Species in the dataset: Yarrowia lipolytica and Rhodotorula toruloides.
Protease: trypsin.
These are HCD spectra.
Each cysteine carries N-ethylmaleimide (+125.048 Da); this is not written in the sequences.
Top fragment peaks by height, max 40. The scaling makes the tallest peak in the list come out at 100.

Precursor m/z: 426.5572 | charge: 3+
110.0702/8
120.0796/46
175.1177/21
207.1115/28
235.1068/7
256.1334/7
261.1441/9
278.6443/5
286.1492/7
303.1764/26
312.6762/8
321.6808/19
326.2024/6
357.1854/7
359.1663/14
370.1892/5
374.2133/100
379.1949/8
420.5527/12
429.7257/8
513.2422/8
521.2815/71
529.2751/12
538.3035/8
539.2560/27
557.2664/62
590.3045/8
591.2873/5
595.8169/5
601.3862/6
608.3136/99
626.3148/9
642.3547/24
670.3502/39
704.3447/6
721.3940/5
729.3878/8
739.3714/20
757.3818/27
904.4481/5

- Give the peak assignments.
  175.1177 y1, 303.1764 y2, 374.2133 y3, 521.2815 y4, 261.1441 y4²⁺, 608.3136 y5, 721.3940 y6, 538.3035 y9²⁺, 595.8169 y10²⁺, 359.1663 b3, 557.2664 b5, 670.3502 b6, 757.3818 b7, 379.1949 b7²⁺, 904.4481 b8, 286.1492 y2-NH3, 357.1854 y3-NH3, 590.3045 y5-H2O, 591.2873 y5-NH3, 539.2560 b5-H2O, 739.3714 b7-H2O, 370.1892 b7-H2O²⁺, 529.2751 a5, 642.3547 a6, 729.3878 a7, 420.5527 parent-H2O³⁺, 207.1115 int SF-CO, 235.1068 int SF, 120.0796 immonium F

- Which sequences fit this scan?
  1. SDRPTLSFAQR (high)